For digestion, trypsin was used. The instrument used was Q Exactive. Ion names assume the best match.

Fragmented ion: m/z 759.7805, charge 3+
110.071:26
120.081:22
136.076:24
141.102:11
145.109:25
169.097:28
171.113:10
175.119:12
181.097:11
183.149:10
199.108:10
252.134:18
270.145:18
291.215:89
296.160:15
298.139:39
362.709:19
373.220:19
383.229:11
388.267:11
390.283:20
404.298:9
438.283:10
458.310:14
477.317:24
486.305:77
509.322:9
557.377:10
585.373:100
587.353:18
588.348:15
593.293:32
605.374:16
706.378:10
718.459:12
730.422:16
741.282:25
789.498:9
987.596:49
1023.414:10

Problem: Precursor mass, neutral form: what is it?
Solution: 2276.320 Da, found by subtracting 1.00728 from the m/z and multiplying the difference by 3.

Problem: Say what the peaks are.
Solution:
internal-PA-CO	141.102
cleaved tag	145.109
internal-PA	169.097
internal-PT-CO	171.113
internal-PT-H2O	181.097
internal-PT	199.108
internal-TPA-H2O	252.134
internal-TPA	270.145
y(1)	291.215
internal-PPT	296.160
internal-PAE	298.139
b(2)	373.220
internal-IPTA	383.229
y(2)	390.283
a(3)	458.310
y(3)	477.317
b(3)	486.305
a(4)	557.377
b(4)	585.373
y(4)-NH3	588.348
internal-PPTPAE	593.293
y(4)	605.374
y(5)	718.459
y(6)	789.498
y(8)	987.596

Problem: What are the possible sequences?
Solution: [+144.1021]-VELVPPTPAEIPTAIQSVK[+144.1021]
Confidence: 99%